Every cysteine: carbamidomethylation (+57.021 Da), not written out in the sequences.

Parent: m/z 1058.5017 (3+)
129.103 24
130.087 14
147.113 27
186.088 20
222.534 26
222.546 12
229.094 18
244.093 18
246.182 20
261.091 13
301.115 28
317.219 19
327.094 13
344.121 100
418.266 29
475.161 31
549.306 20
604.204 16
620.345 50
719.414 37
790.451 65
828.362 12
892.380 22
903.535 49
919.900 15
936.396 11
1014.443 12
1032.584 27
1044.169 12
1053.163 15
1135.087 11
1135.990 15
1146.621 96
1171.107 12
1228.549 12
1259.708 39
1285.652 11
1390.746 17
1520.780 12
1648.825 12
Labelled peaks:
  147.113 y1
  246.182 y2
  317.219 y3
  418.266 y4
  549.306 y5
  620.345 y6
  719.414 y7
  790.451 y8
  903.535 y9
  1032.584 y10
  1146.621 y11
  1259.708 y12
  1390.746 y13
  1648.825 y15
  1135.087 y20^2+
  1285.652 y23^2+
  229.094 b2
  344.121 b3
  475.161 b4
  604.204 b5
  892.380 b15^2+
  1014.443 b17^2+
  1135.990 b19^2+
  129.103 y1-18
  130.087 y1-17
  327.094 b3-17
  244.093 internal QD
  261.091 internal ME
Peptide matches:
1. [Carbamyl]-GQDMETEAHQNKLEEMINELAVAMTAVK | 99%
Molecular formula: C131H217N37O48S3
Share of listed intensity explained: 82%
Backbone bonds with an ion: 19 of 27
Protein: Transmembrane emp24 domain-containing protein 2 (TMED2, Q15363)
Taxon: Homo sapiens
Residues whose order the peaks leave open: G1-Q2, T6-A8, H9-L13

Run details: Sample organism: Homo sapiens. Recorded for this sample: material: kidney tissue; method: LC-MS/MS, Q Exactive HF. The proteins were cleaved with trypsin. Fragmented by HCD.